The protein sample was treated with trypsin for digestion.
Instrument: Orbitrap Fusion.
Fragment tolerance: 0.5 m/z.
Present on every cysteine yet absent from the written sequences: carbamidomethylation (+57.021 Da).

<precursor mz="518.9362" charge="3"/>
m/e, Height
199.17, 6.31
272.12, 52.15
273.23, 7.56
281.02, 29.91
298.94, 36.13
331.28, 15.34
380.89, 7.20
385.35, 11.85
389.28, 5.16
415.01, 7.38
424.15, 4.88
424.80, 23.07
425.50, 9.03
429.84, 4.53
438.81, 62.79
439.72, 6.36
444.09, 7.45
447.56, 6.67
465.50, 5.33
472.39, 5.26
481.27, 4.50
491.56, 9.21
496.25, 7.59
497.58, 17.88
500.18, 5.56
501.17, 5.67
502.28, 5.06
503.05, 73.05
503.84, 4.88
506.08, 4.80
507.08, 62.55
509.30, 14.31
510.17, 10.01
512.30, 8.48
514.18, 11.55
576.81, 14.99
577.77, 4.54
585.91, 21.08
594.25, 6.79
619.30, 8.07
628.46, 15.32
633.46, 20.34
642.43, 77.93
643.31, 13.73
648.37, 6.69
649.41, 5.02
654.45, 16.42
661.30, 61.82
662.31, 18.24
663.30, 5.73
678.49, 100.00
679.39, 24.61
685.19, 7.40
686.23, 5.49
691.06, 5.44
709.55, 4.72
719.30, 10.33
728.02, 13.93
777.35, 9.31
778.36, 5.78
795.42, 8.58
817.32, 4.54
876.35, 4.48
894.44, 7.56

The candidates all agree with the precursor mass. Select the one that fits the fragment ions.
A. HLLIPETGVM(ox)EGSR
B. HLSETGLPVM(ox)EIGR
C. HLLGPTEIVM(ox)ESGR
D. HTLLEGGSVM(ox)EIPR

Option D. b and y ions with a match: 5 for A, 5 for B, 5 for C and 17 for D.

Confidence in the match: 99%
Fragment annotation:
  272.12 y2
  385.35 y3
  514.18 y4
  661.30 y5
  331.28 y5 2+
  424.15 y7 2+
  481.27 y9 2+
  709.55 y13 2+
  594.25 b5
  795.42 b8
  894.44 b9
  585.91 b11 2+
  642.43 b12 2+
  691.06 b13 2+
  496.25 y4-H2O
  777.35 b8-H2O
  438.81 b9-H2O 2+
  512.30 b10-H2O 2+
  576.81 b11-H2O 2+
  633.46 b12-H2O 2+ or b6-H2O
  662.31 y5 isotope
  778.36 b8-H2O isotope